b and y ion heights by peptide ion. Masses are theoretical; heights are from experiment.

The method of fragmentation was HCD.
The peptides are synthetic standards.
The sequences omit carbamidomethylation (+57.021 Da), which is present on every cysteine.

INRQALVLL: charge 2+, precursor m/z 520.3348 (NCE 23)
132.1019 75 y1
228.1343 7 b2
245.1860 449 y2
292.1692 5 b5(2+)
344.2544 37 y3
348.7112 51 b6(2+)
398.2454 313 b7(2+)
454.7874 210 b8(2+)
457.3384 9 y4
512.2939 8 b4
583.3311 53 b5
696.4152 200 b6
795.4835 999 b7
812.5353 6 y7
908.5676 167 b8
926.5782 8 y8

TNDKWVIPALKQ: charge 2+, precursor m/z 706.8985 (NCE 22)
147.0764 162 y1
216.0979 40 b2
275.1714 274 y2
331.1248 92 b3
388.2554 61 y3
459.2198 152 b4
459.2926 27 y4
513.2744 42 b9(2+)
541.8397 84 y9(2+)
556.3453 999 y5
569.8164 59 b10(2+)
599.3531 90 y10(2+)
633.8639 109 b11(2+)
645.2991 143 b5
656.3746 33 y11(2+)
669.4294 248 y6
744.3675 290 b6
768.4978 192 y7
857.4516 973 b7
954.5771 266 y8
1025.5415 135 b9
1082.6721 28 y9
1138.6255 443 b10
1197.6990 25 y10
1266.7205 109 b11

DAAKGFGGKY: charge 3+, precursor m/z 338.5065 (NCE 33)
182.0812 572 y1
184.1024 26 y3(2+)
187.0713 412 b2
212.6132 112 y4(2+)
258.1085 33 b3
286.1474 29 y5(2+)
310.1761 555 y2
367.1976 393 y3
378.7056 244 y7(2+)
414.2242 97 y8(2+)
424.2191 968 y4
443.2249 56 b5
571.2875 160 y5
628.3090 999 y6
756.4039 95 y7

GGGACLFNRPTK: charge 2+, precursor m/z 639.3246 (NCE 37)
115.0502 67 b2
147.1128 118 y1
172.0717 551 b3
243.1088 342 b4
248.1605 68 y2
345.2133 218 y3
381.7165 21 y6(2+)
403.1394 135 b5
438.2585 18 y7(2+)
501.3144 137 y4
516.2235 44 b6
518.2739 126 y8(2+)
553.7924 43 y9(2+)
582.3032 56 y10(2+)
610.8138 37 y11(2+)
615.3573 411 y5
762.4257 999 y6
875.5098 616 y7
933.4360 60 b9
1035.5404 440 y8
1106.5775 35 y9
1131.5364 15 b11
1163.5990 24 y10

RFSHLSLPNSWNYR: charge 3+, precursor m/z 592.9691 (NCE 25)
175.1190 26 y1
264.6375 62 b4(2+)
321.1795 146 b5(2+)
364.6956 553 b6(2+)
421.2376 347 b7(2+)
452.2252 44 y3
468.7198 894 y7(2+)
525.2618 118 y8(2+)
526.7855 59 b9(2+)
528.2678 242 b4
570.3015 64 b10(2+)
638.3045 62 y4
641.3518 54 b5
720.3625 11 b12(2+)
725.3365 124 y5
728.3839 111 b6
839.3795 143 y6
841.4679 500 b7
936.4323 999 y7
1049.5164 60 y8
1136.5483 107 y9

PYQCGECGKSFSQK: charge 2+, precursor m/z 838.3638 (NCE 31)
147.1128 142 y1
261.1234 621 b2
275.1714 128 y2
362.2034 410 y3
389.1819 791 b3
471.2291 35 y8(2+)
509.2718 195 y4
549.2126 218 b4
596.3038 448 y5
606.2341 34 b5
644.2764 182 y11(2+)
708.3057 556 y12(2+)
724.3988 65 y6
735.2767 194 b6
765.3110 94 b13(2+)
781.4203 266 y7
789.8374 619 y13(2+)
895.3073 80 b7
941.4509 375 y8
952.3287 49 b8
1070.4935 124 y9
1080.4237 136 b9
1127.5150 573 y10
1167.4558 72 b10
1287.5457 999 y11
1314.5242 130 b11
1401.5562 97 b12
1415.6042 210 y12
1529.6147 53 b13
1578.6675 92 y13

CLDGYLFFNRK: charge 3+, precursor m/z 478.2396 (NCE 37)
147.1128 37 y1
209.1321 4 y3(2+)
274.1220 127 b2
282.6663 56 y4(2+)
303.2139 57 y2
356.2005 99 y5(2+)
389.1489 112 b3
412.7425 70 y6(2+)
417.2568 284 y3
446.1704 121 b4
494.2742 24 y7(2+)
522.7849 34 y8(2+)
564.3253 872 y4
580.2984 37 y9(2+)
609.2337 33 b5
711.3937 999 y5
824.4777 321 y6
987.5411 23 y7
1044.5625 36 y8
1159.5895 21 y9

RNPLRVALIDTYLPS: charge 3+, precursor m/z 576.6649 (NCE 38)
106.0499 38 y1
203.1026 999 y2
271.1513 30 b2
316.1867 25 y3
319.1983 16 b5(2+)
368.7325 5 b6(2+)
404.2510 13 b7(2+)
460.7931 45 b8(2+)
481.2881 9 b4
517.3351 46 b9(2+)
574.8486 908 b10(2+)
625.3724 374 b11(2+)
706.9041 480 b12(2+)
763.4461 122 b13(2+)
1249.7375 7 b11

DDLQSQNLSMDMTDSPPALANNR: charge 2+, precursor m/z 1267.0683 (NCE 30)
175.1190 36 y1
289.1619 54 y2
344.1452 120 b3
403.2048 224 y3
472.2038 105 b4
474.2419 355 y4
559.2358 36 b5
587.3260 207 y5
755.4158 181 y7
801.3373 45 b7
852.4686 999 y8
914.4214 180 b8
939.5007 468 y9
1054.5276 150 y10
1155.5753 139 y11
1286.6157 169 y12
1401.6427 172 y13
1532.6832 56 y14
1619.7152 212 y15

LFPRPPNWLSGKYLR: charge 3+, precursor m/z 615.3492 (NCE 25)
175.1190 9 y1
261.1598 105 b2
288.2030 2 y2
290.1843 2 y4(2+)
306.1868 1 b5(2+)
318.6950 6 y5(2+)
358.2125 1 b3
362.2110 25 y6(2+)
418.7531 12 y7(2+)
451.2664 11 y3
504.7743 22 b8(2+)
511.7927 9 y8(2+)
514.3137 7 b4
561.3163 13 b9(2+)
579.3613 5 y4
604.8324 5 b10(2+)
636.3828 27 y5
665.8669 23 y11(2+)
697.3906 1 b12(2+)
723.4148 111 y6
743.9175 10 y12(2+)
792.4439 999 y13(2+)
822.4621 22 b7
835.4643 2 b14(2+)
836.4988 19 y7
865.9781 42 y14(2+)
1008.5414 24 b8
1022.5782 3 y8
1121.6255 6 b9
1136.6211 1 y9
1208.6575 2 b10
1330.7267 5 y11

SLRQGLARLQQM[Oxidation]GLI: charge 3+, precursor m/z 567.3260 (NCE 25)
132.1019 159 y1
201.1234 3 b2
245.1860 21 y2
302.2074 6 y3
328.1979 4 b6(2+)
441.7670 15 b8(2+)
449.2428 4 y4
498.3091 18 b9(2+)
562.3384 90 b10(2+)
577.3014 6 y5
626.3677 171 b11(2+)
699.8854 97 b12(2+)
728.3961 999 b13(2+)
784.9381 658 b14(2+)

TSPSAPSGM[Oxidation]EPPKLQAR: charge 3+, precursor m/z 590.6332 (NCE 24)
175.1190 12 y1
189.0870 199 b2
373.1718 8 b4
405.2532 61 y7(2+)
444.2089 53 b5
541.2617 9 b6
571.8030 15 y10(2+)
615.3190 34 y11(2+)
663.8453 999 y12(2+)
699.3639 270 y13(2+)
712.4464 8 y6
742.8799 292 y14(2+)
791.4063 735 y15(2+)
809.4992 41 y7
834.9223 12 y16(2+)

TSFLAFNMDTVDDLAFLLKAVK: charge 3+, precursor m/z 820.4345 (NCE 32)
147.1128 440 y1
189.0870 548 b2
246.1812 177 y2
317.2183 475 y3
336.1554 999 b3
409.7786 90 y7(2+)
445.3133 583 y4
449.2395 171 b4
520.2766 125 b5
558.3973 508 y5
616.8661 87 y11(2+)
666.4003 80 y12(2+)
671.4814 306 y6
716.9241 155 y13(2+)
774.4376 324 y14(2+)
818.5499 597 y7
839.9578 254 y15(2+)
889.5870 553 y8
896.9793 322 y16(2+)
970.5135 412 y17(2+)
1002.6710 291 y9
1006.0321 432 y18(2+)
1117.6980 841 y10
1232.7249 963 y11
1331.7933 457 y12
1432.8409 382 y13
1547.8679 402 y14
1678.9084 140 y15

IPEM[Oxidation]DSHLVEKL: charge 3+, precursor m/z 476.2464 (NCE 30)
132.1019 188 y1
211.1441 74 b2
260.1969 327 y2
301.1996 12 y5(2+)
340.1867 10 b3
369.7291 37 y6(2+)
389.2395 167 y3
413.2451 270 y7(2+)
413.6736 239 b7(2+)
470.2157 30 b8(2+)
488.3079 203 y4
519.7499 15 b9(2+)
544.2762 108 y9(2+)
584.2712 327 b10(2+)
601.3920 142 y5
602.2490 57 b5
608.7975 191 y10(2+)
648.3187 100 b11(2+)
657.3239 999 y11(2+)
689.2811 12 b6
738.4509 21 y6
825.4828 38 y7
826.3400 116 b7
940.5098 32 y8
1038.4924 9 b9
1087.5452 49 y9
1216.5878 19 y10